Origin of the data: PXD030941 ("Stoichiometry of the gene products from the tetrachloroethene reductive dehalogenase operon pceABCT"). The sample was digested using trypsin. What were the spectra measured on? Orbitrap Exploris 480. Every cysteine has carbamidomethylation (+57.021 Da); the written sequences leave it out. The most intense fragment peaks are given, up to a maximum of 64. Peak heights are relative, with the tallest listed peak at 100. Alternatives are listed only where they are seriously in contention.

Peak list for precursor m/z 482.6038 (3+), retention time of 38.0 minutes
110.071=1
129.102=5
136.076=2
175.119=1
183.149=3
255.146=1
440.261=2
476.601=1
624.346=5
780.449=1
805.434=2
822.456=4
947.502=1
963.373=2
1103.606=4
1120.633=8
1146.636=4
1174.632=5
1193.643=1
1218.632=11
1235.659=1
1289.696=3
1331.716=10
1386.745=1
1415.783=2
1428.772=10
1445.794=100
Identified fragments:
175.119 y1
183.149 a2
255.146 y2-NH3
440.261 y4
476.601 parent-H2O³⁺
624.346 y6
780.449 y7
805.434 b7-NH3
822.456 b7
947.502 y9-NH3
1120.633 y10
1146.636 a11
1174.632 b11
1218.632 y11-NH3
1235.659 y11
1331.716 y12-NH3
1445.794 parent
Candidates:
1. PIDRPSRPSPAPR [confident]
PTMs: none
Molecular formula: C62H104N22O18
Calculated mass: 1444.7899 Da
Error: -0.2 ppm
Share of listed intensity explained: 84%
Bonds covered: 7 of 12
Measured neutral mass: 1444.790 Da